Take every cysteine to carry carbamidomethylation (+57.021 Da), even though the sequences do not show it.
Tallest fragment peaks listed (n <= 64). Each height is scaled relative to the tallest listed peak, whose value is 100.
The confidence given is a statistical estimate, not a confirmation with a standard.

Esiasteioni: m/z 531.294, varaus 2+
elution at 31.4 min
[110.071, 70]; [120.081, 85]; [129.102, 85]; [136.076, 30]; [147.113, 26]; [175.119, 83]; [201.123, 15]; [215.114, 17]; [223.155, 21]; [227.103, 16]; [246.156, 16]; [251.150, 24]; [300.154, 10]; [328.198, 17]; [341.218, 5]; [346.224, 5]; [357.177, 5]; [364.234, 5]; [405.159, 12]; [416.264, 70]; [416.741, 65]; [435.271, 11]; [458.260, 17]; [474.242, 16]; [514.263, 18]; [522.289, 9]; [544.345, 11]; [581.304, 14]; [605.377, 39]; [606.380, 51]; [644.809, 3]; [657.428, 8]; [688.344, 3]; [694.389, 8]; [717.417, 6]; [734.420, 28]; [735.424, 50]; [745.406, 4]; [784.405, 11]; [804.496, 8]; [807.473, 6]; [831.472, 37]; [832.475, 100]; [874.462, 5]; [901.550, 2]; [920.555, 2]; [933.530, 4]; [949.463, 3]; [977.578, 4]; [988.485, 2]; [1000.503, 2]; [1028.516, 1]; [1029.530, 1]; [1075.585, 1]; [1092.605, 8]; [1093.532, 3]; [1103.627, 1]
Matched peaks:
147.113  y(1) +K
544.345  y(5)
657.428  y(6) +I
804.496  y(7) +F
901.550  y(8) +P
405.159  b(3) +CPF
688.344  b(6) +IVA
129.102  y(1)-H2O
522.289  precursor-H2O(2+)
120.081  imm F
Best match: CPFIVALNK
Certainty: 90%
Competing matches: n/a
PTMs: only the fixed ones | Calculated mass: 1060.5739 Da | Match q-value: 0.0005 | Protein match: Eukaryotic translation initiation factor 5B (EIF5B, O60841) | Location: 749-757 | Protein's organism: Homo sapiens | Neutral mass: 1060.573 Da | Residues whose order the peaks leave open: V5-A6, L7-N8

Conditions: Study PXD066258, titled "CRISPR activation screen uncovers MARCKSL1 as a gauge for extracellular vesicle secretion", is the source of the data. The analysed material came from Homo sapiens. Peptides were generated by digestion with trypsin. Ions fragmented via HCD.